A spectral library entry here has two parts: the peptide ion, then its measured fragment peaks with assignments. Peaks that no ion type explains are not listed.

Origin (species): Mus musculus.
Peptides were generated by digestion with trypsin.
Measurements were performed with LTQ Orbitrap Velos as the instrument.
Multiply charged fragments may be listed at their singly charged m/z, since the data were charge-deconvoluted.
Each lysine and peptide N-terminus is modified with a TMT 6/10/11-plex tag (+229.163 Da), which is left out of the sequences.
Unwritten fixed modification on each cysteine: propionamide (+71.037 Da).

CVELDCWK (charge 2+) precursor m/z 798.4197
[230.171,69][whole tag] [376.225,20][a1] [376.279,26][y1] [404.219,35][b1] [475.295,11][a2] [503.288,14][b2] [562.358,12][y2] [604.343,4][a3]
[632.331,28][b3] [736.405,42][y3] [745.411,10][b4] [789.420,3][precursor-H2O^2] [851.437,24][y4] [860.445,45][b5] [964.513,21][y5] [1034.495,7][b6]
[1093.572,11][y6] [1192.621,9][y7] [1595.839,100][precursor]
P(correct): 99%

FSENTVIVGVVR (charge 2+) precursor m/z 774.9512
[112.087,4][imm. R-NH3] [158.093,6][y1-NH3] [175.119,55][y1] [213.160,4][int. VI] [230.171,84][whole tag] [256.166,4][int. VGV] [257.161,14][y2-NH3] [270.181,4][int. IVG]
[274.188,6][y2] [349.244,16][a1] [377.241,20][b1] [413.254,4][y4-NH3] [430.279,8][y4] [436.277,3][a2] [464.272,7][b2] [529.349,6][y5]
[565.319,5][a3] [593.317,6][b3] [642.438,6][y6] [707.360,12][b4] [741.497,5][y7] [780.412,4][a5] [790.394,4][b5-H2O] [808.407,36][b5]
[842.544,6][y8] [879.477,4][a6] [889.462,10][b6-H2O] [907.473,43][b6] [939.551,3][y9-NH3] [956.591,18][y9] [1020.560,25][b7] [1085.634,10][y10]
[1119.621,4][b8] [1172.664,39][y11] [1176.646,13][b9] [1548.897,100][precursor]
P(correct): 99%

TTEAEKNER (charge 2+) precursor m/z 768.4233
[112.087,2][imm. R-NH3] [175.119,16][y1] [230.170,27][whole tag] [303.221,4][a1] [331.219,7][b1] [388.237,2][y4^2] [401.177,2][y3-NH3] [418.208,2][y3]
[432.267,2][b2] [488.271,2][y6^2] [533.314,3][a3] [561.308,5][b3] [616.840,3][b7^2] [632.343,2][b4] [758.437,1][y4-NH3] [761.387,4][b5]
[775.462,7][y4] [975.537,5][y6] [1104.574,3][y7] [1188.620,2][y8-NH3] [1205.629,8][y8] [1535.843,100][precursor]
P(correct): 99%